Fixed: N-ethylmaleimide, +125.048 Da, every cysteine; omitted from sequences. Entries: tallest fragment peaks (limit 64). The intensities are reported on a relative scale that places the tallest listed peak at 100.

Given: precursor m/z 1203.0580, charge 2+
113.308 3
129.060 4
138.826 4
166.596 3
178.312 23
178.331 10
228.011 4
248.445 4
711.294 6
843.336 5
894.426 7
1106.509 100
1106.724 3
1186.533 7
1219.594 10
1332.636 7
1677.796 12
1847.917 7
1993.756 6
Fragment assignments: 894.426 [y7+] | 1106.509 [y9+] | 1219.594 [y10+] | 1677.796 [y14+] | 1847.917 [y16+] | 843.336 [b8+] | 1186.533 [b11+] | 711.294 [b7-NH3+]
Best hit: NAENEGIDETLIPDFEESNLR
Est. probability: 0.90
Calculated mass: 2404.1030 Da; Explained intensity: 69%; Backbone bonds with an ion: 6 of 20; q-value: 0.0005; Neutral mass: 2404.101 Da; Order not shown by the fragments: N1-E5, G6-I7, E9-L11, P13-D14, F15-R21

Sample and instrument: The study's record names Yarrowia lipolytica and Rhodotorula toruloides. Sample conditions: strain: IFO0880; material: cells; method: label-free data-dependent acquisition, Orbitrap Fusion Lumos. Proteins were digested with trypsin. Fragmentation was carried out by HCD.